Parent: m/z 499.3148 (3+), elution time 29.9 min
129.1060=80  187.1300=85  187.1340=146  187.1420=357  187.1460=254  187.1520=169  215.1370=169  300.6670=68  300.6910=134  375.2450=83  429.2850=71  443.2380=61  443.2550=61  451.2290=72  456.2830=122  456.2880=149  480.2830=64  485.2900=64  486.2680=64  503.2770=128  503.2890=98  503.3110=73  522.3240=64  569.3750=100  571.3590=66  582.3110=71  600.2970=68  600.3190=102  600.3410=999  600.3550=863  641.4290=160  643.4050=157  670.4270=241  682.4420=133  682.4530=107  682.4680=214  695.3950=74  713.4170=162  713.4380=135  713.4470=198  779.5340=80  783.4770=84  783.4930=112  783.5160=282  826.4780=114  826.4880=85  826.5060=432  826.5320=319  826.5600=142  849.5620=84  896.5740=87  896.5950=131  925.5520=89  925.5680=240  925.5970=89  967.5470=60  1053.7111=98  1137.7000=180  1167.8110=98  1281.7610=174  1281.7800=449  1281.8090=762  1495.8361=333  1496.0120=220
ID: TILDKVILPQLSR
Match confidence: high
Could also be: -
PTMs: none; Chemical formula: C68H122N18O19; Theoretical neutral mass: 1494.9134 Da; Mass error: +6.1 ppm; Intensity explained: 34%; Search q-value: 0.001; Taxon: Homo sapiens; Measured neutral mass: 1494.923 Da
Peak assignments:
a2: 187.1460
b2: 215.1370
y5^2+: 300.6670
y3: 375.2450
b4: 443.2550
int. LDKV: 456.2830
y4-18: 485.2900
y4-17: 486.2680
y4: 503.2890
b5: 571.3590
y5-18: 582.3110
y5: 600.3410
b6: 670.4270
y6-18: 695.3950
y6: 713.4380
b7: 783.4930
y7: 826.5060
b8: 896.5740
y8: 925.5970
y9: 1053.7111
y11: 1281.7800

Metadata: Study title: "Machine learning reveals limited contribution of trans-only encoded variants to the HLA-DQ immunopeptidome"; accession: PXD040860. Sample: Homo sapiens. Sample conditions: run type: fraction series; strain: IHW09075; material: HLA-homozygous B lymphoblastoid cells; medium: RPMI with 15% fetal bovine serum and sodium pyruvate; extract: HLA-DQ-bound peptides (SPVL3 antibody affinity eluate); fraction: RP-HPLC fraction 23. Digestion protocol: none (no protease). The experiment used TripleTOF 5600 as its mass spectrometer.